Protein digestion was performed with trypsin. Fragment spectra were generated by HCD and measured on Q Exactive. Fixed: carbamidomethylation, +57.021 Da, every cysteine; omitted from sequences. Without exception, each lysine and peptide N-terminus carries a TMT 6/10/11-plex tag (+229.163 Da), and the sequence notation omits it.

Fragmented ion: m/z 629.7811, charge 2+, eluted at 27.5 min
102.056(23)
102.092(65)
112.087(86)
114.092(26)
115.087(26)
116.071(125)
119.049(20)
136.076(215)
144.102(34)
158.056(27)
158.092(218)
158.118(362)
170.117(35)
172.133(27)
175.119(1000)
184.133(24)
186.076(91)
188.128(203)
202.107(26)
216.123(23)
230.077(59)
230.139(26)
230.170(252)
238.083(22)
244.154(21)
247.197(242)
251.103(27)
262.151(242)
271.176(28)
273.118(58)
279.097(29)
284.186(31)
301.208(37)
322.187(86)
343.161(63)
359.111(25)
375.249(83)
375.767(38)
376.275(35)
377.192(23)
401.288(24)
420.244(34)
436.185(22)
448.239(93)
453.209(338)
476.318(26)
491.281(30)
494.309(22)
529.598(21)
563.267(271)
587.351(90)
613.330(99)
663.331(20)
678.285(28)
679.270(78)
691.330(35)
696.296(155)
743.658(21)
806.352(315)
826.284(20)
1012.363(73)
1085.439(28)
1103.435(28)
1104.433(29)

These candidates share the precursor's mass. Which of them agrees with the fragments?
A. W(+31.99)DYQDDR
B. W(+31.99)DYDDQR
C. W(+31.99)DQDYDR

C. Matches among the b and y ions: 4 for A, 4 for B and 7 for C.

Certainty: fairly confident
Labelled peaks: 175.119 [y1 +R], 453.209 [y3 +YD], 696.296 [y5 +QD], 448.239 [b1 +W(+31.99)], 563.267 [b2 +D], 691.330 [b3 +Q], 806.352 [b4 +D], 158.092 [y1-NH3], 273.118 [y2-NH3], 436.185 [y3-NH3], 678.285 [y5-H2O], 679.270 [y5-NH3], 420.244 [a1], 663.331 [a3], 251.103 [internal-DY-CO], 279.097 [internal-DY], 112.087 [immonium R-NH3], 136.076 [immonium Y], 230.170 [intact tag]